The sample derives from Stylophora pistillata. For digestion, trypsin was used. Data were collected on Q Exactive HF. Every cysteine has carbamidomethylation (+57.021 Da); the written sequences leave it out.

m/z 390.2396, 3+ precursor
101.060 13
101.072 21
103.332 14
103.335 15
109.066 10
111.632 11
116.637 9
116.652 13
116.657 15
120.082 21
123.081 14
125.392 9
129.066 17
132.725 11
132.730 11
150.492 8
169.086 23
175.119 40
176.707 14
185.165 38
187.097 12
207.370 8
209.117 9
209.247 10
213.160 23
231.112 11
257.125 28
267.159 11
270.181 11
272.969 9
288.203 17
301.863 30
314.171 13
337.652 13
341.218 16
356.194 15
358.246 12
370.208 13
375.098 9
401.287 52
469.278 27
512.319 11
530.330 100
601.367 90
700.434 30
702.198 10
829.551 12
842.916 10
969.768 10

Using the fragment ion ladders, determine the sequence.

The uncharged mass of the precursor at m/z 390.2396 (3+) is 1167.697 Da.

Beginning at water plus a proton (19.018), read the y ions from the C-terminus:
y1 175.119: +156.101 = R
y2 288.203: +113.084 = L/I
y3 401.287: +113.084 = L/I
y4 530.330: +129.043 = E
y5 601.367: +71.037 = A
y6 700.434: +99.067 = V
Subtract the last y ion from the whole peptide (MH+): 468.27 = residues not identified by this step

The b ladder begins at 1.007 (a proton) and is read from the N-terminus:
b2 213.160: +212.153 = a mass that would fit L/I + V
b3 270.181: +57.021 = G
b4 341.218: +71.037 = A
b5 469.278: +128.060 = Q

What the steps support is <gap 212.153>GAQVAELLR; they leave the rest open. L = Leu or Ile.

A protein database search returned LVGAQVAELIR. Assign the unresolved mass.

212.153: LV, 212.152 by calculation
Peptide mass: 1167.698 Da (calculated).

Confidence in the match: 0.99
Fragment assignments:
- immonium Q, 101.07
- internal GA, 129.07
- y_1, 175.12
- a_2, 185.17
- b_2, 213.16
- internal GAQ, 257.13
- b_3, 270.18
- y_2, 288.20
- internal AEL, 314.17
- b_4, 341.22
- internal VGAQ, 356.19
- internal AQVA, 370.21
- y_3, 401.29
- b_5, 469.28
- y_4-H2O, 512.32
- y_4, 530.33
- y_5, 601.37
- y_6, 700.43